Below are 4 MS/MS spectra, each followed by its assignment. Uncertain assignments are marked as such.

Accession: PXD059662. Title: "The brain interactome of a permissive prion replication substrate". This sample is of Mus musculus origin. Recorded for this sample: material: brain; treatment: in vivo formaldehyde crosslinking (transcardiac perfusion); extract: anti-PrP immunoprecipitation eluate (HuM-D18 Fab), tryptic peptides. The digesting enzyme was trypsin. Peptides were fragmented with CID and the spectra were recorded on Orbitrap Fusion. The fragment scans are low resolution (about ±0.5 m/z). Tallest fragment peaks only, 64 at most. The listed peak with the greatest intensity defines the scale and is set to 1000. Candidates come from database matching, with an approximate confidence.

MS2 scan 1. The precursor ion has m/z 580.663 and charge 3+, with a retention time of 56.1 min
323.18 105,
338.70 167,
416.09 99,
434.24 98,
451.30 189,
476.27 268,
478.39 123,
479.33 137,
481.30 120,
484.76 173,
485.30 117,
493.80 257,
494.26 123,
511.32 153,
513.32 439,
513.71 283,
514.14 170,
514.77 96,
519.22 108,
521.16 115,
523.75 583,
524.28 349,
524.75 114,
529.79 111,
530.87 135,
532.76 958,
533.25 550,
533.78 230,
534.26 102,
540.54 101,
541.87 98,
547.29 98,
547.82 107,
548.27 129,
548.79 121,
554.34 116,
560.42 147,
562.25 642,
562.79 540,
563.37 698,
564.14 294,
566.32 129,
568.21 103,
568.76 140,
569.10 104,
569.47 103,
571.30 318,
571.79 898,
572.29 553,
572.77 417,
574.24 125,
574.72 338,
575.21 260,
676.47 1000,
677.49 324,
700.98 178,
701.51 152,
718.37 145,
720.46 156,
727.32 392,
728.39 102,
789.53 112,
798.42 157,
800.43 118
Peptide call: unassigned

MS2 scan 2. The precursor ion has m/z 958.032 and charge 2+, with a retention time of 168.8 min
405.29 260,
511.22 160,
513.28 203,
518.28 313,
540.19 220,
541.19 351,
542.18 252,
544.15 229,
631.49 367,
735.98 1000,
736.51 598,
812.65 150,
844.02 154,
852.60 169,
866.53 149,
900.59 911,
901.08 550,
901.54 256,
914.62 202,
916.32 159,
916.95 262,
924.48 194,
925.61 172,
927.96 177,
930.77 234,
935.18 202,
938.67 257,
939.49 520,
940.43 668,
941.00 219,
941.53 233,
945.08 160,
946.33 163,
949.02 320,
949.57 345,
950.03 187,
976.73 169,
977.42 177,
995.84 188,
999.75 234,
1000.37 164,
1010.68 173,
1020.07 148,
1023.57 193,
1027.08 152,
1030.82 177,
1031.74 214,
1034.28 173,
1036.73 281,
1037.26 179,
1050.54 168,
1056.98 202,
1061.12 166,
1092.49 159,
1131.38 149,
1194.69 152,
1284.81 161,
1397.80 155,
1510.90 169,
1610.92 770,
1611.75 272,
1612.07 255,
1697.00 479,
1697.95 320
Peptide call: DLTDYLMK[iTRAQ8plex]ILTER, almost certain
Formula: C78[13C]7H143N20[15N]O26S
Peaks accounted for:
y9^2 735.98
y12^2 900.59
y5 631.49
p-H2O^2 949.02
y4 518.28
y3 405.29
b10 1510.90
b7 852.60
b8 1284.81
b9 1397.80
y11^2 844.02
y7 1194.69

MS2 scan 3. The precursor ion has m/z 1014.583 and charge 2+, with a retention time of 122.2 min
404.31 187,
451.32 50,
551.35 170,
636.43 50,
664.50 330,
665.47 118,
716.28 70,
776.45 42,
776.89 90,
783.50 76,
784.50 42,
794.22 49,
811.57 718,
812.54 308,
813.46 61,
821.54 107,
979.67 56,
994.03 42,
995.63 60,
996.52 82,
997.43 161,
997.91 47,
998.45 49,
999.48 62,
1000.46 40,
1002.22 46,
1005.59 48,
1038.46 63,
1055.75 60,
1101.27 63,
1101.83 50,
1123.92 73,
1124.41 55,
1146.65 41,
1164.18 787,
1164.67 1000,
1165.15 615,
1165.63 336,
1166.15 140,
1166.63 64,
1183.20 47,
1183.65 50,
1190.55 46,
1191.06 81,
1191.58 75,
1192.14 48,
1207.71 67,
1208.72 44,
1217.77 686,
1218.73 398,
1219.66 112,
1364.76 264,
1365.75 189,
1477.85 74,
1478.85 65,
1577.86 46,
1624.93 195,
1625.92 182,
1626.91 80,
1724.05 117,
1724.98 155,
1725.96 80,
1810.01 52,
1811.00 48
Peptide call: [iTRAQ8plex]-VFIFPPSDEQLK[iTRAQ8plex], almost certain
Formula: C82[13C]14H150N20[15N]2O25
Peaks accounted for:
b4 811.57
y8 1217.77
y8 13C 1218.73
b3 664.50
b4 13C 812.54
y9 1364.76
y11 1624.93
y9 13C 1365.75
b1 404.31
y11 13C 1625.92
b2 551.35
b3 13C 665.47
y4 821.54
a4 783.50
y10 1477.85
b8 1207.71
y10 13C 1478.85
y1 451.32
a3 636.43
b11 1577.86
b8 13C 1208.72

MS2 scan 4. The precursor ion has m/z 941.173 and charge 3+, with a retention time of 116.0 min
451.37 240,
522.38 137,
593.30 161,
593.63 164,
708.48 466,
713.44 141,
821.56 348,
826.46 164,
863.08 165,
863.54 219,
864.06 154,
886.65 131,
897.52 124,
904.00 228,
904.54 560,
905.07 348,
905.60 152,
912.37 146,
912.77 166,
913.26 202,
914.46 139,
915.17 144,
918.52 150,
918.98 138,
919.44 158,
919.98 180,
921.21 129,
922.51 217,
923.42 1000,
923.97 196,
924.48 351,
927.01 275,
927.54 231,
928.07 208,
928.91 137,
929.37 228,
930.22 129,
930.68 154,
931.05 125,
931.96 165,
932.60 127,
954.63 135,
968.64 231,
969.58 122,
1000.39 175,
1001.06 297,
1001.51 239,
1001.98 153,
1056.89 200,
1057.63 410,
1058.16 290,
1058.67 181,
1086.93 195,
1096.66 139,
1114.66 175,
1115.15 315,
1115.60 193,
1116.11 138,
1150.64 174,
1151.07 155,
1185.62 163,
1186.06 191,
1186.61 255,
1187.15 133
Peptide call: unidentified